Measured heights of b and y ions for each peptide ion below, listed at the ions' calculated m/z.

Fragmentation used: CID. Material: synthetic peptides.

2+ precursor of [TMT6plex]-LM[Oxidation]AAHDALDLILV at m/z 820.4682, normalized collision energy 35
442.729 10 b6++
478.247 30 b7++
534.789 50 b8++
572.365 20 y5+
575.827 10 y11++
592.303 350 b9++
632.364 20 b4+
649.345 989 y12++
685.449 20 y6+
705.387 999 b11++
756.487 30 y7+
761.929 470 b12++
769.423 30 b5+
884.450 10 b6+
955.487 10 b7+
1068.571 20 b8+
1183.598 20 b9+
1296.682 10 b10+
1409.766 10 b11+

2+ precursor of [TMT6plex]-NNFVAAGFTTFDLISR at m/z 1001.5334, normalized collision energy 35
344.213 130 b1+
375.235 30 y3+
458.256 370 b2+
488.319 979 y4+
578.803 160 y10++
603.346 90 y5+
605.324 869 b3+
704.393 979 b4+
750.414 90 y6+
772.909 20 y14++
775.430 899 b5+
829.930 50 y15++
846.467 639 b6+
851.462 140 y7+
903.489 320 b7+
952.510 260 y8+
1050.557 300 b8+
1099.578 170 y9+
1151.605 130 b9+
1156.600 719 y10+
1227.637 589 y11+
1252.652 60 b10+
1298.674 999 y12+
1397.742 430 y13+
1399.721 190 b11+
1514.748 569 b12+
1544.811 130 y14+
1627.832 70 b13+
1658.854 140 y15+
1740.916 50 b14+
1827.948 60 b15+

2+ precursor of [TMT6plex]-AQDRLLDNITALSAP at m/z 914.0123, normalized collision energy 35
521.298 103 b7++
544.293 86 b3+
578.320 17 b8++
634.862 52 b9++
685.385 121 b10++
720.904 465 b11++
763.912 69 y14++
777.446 465 b12++
813.478 17 b5+
820.962 482 b13++
856.481 999 b14++
926.562 17 b6+
1041.589 172 b7+
1268.716 52 b9+
1283.732 52 y12+
1369.764 17 b10+
1440.801 34 b11+
1553.885 17 b12+